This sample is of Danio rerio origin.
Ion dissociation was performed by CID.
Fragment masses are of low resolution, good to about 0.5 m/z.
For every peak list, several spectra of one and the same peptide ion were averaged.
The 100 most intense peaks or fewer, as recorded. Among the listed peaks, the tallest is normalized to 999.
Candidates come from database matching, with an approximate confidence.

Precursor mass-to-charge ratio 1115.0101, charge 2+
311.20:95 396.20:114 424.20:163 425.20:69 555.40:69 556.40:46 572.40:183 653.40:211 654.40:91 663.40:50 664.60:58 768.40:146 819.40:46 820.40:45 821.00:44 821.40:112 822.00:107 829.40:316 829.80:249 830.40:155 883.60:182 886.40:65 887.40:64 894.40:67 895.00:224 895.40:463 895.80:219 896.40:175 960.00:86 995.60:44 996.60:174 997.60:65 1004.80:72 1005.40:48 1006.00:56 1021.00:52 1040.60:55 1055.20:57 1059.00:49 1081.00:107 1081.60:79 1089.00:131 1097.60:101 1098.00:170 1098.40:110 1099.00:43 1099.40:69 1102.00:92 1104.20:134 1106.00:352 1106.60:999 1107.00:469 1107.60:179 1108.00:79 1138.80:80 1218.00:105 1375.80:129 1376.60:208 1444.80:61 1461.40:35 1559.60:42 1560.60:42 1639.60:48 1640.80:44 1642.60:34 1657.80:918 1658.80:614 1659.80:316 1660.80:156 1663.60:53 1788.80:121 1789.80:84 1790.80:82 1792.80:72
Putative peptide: QQAIMPGQSYELDDGTNSFK, 90%
Modifications: none; Formula: C95H145N25O35S; Calculated mass: 2228.0056 Da; Matched intensity: 39%; Bonds covered: 7 of 19; Order not shown by the fragments: Q1-I4, P6-Q8, S9-E11, G15-K20
Interpreted peaks: 653.40 is y6+, 768.40 is y7+, 883.60 is y8+, 996.60 is y9+, 1375.80 is y12+, 1657.80 is y15+, 829.40 is y15++, 1788.80 is y16+, 895.00 is y16++, 572.40 is b5+, 311.20 is b3-NH3+, 424.20 is b4-NH3+, 555.40 is b5-NH3+, 1444.80 is b13-NH3+, 1559.60 is b14-NH3+, 1106.00 is precursor-H2O++, 654.40 is y6+ M+1, 997.60 is y9+ M+1, 1560.60 is b14-NH3+ M+1, 1658.80 is y15+ M+1, 1789.80 is y16+ M+1